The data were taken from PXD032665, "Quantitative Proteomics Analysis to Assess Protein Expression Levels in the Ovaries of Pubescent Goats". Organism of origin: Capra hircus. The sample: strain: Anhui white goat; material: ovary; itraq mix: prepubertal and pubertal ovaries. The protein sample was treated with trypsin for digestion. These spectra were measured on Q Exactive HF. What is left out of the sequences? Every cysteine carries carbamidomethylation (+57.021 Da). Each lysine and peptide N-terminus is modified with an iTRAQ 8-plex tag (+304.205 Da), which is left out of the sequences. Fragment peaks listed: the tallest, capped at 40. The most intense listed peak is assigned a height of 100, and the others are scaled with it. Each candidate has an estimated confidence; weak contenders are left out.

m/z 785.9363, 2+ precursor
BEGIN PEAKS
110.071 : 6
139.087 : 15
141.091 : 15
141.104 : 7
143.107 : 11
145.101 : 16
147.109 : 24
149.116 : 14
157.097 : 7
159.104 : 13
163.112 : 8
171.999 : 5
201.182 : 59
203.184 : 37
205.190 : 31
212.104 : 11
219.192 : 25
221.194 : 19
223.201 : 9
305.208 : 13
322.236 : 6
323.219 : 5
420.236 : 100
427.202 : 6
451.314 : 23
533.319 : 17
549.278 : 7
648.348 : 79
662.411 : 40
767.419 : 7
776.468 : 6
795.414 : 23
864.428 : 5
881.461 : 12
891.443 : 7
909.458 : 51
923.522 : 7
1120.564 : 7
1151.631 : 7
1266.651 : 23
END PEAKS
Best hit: DLDFNPNK
Confidence: 0.99
Modified residues: only the fixed ones
Formula: C56[13C]14H111N17[15N]2O21
Error: -2.0 ppm
Bonds covered: 6 of 7
Neutral mass: 1569.858 Da
Order not shown by the fragments: P6-N7
Peak annotations: y1 451.314 | y3 662.411 | y5 923.522 | y7 1151.631 | b1 420.236 | b2 533.319 | b3 648.348 | b4 795.414 | b5 909.458 | b7 1120.564 | b5-H2O 891.443 | a4 767.419 | a5 881.461 | int(NP) 212.104